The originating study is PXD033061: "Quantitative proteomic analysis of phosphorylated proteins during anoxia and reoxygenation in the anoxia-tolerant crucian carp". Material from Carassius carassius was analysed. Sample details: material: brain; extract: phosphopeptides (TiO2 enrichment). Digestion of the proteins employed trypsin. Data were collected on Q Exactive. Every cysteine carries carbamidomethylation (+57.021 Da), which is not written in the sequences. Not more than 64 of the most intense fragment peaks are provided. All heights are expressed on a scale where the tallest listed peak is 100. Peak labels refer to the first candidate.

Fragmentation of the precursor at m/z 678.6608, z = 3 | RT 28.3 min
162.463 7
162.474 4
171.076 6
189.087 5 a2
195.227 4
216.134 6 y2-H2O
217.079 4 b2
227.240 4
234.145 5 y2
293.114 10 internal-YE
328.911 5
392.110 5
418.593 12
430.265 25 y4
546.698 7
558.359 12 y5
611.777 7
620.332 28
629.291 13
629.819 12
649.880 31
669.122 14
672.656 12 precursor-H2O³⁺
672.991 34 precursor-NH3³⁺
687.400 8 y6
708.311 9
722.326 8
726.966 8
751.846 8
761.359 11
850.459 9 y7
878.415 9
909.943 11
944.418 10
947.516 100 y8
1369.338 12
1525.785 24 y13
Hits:
* ESYEASKYEPYEKPVSK [99%]
Modifications: none; Chemical formula: C92H136N20O32; Calculated mass: 2032.9630 Da; Mass error: -1.2 ppm; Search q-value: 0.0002; Protein match: LOW QUALITY PROTEIN: microtubule-associated protein 1B-like (LOC113043216, A0A6P6JFQ4); Protein positions: 2483-2499; Precursor neutral mass: 2032.961 Da; Residues whose order the peaks leave open: E1-S2, Y3-E4, A5-E9, P14-V15, S16-K17